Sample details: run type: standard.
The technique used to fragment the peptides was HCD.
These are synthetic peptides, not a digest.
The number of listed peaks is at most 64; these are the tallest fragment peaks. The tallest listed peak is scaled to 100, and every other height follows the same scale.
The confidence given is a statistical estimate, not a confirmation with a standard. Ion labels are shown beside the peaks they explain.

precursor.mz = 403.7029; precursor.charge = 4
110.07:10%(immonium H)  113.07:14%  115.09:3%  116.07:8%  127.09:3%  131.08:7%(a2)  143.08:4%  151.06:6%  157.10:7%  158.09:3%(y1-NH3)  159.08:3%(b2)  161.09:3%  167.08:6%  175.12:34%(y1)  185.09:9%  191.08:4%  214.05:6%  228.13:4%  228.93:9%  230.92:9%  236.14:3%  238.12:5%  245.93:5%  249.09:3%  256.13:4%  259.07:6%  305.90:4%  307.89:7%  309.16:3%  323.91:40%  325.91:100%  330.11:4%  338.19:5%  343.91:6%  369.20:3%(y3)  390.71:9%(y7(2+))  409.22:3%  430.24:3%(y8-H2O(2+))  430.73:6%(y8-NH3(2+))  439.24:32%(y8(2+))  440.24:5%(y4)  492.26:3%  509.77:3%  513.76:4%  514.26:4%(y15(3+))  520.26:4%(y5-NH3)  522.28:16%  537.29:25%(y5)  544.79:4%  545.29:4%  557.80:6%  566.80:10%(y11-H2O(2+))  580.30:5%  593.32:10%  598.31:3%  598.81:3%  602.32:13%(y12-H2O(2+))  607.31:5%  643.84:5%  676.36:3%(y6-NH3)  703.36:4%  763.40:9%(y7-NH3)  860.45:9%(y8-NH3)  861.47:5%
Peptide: ASTMAATTPSRPAGHR
How sure: 0.90
Other contenders: none
PTMs: none | Bonds covered: 8 of 15 | Neutral mass: 1610.782 Da